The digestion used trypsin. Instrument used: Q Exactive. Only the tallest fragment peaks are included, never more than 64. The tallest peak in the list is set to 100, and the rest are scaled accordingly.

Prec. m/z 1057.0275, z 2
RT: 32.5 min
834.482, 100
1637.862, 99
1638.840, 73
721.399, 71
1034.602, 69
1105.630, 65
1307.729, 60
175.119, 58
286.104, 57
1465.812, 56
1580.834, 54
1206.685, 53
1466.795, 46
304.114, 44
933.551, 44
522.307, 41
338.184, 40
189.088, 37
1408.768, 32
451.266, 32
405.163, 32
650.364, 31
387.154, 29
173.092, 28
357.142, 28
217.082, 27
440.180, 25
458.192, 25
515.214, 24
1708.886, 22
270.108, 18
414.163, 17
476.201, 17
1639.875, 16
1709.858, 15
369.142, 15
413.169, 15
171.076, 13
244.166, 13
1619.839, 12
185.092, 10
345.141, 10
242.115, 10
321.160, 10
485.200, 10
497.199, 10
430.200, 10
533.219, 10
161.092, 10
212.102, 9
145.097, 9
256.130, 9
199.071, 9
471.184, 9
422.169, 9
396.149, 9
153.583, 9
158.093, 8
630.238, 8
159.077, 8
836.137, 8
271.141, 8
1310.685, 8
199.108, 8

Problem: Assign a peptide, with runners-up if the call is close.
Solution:
1. TSDTAGDGTTTATVLAQAIYR (confidence 0.99)

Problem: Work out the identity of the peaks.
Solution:
- 175.12: y1 +R
- 338.18: y2 +Y
- 451.27: y3 +I
- 522.31: y4 +A
- 650.36: y5 +Q
- 721.40: y6 +A
- 834.48: y7 +L
- 933.55: y8 +V
- 1034.60: y9 +T
- 1105.63: y10 +A
- 1206.69: y11 +T
- 1307.73: y12 +T
- 1408.77: y13 +T
- 1465.81: y14 +G
- 1580.83: y15 +D
- 1637.86: y16 +G
- 1708.89: y17 +A
- 189.09: b2 +TS
- 304.11: b3 +D
- 405.16: b4 +T
- 476.20: b5 +A
- 533.22: b6 +G
- 158.09: y1-NH3
- 321.16: y2-NH3
- 1619.84: y16-H2O
- 171.08: b2-H2O
- 286.10: b3-H2O
- 387.15: b4-H2O
- 458.19: b5-H2O
- 515.21: b6-H2O
- 630.24: b7-H2O
- 161.09: a2
- 145.10: internal TA-CO
- 159.08: internal GT
- 173.09: internal TA
- 199.07: internal DT-H2O
- 217.08: internal DT
- 271.14: internal AQA
- 345.14: internal DTAG

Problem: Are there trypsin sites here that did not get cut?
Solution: No.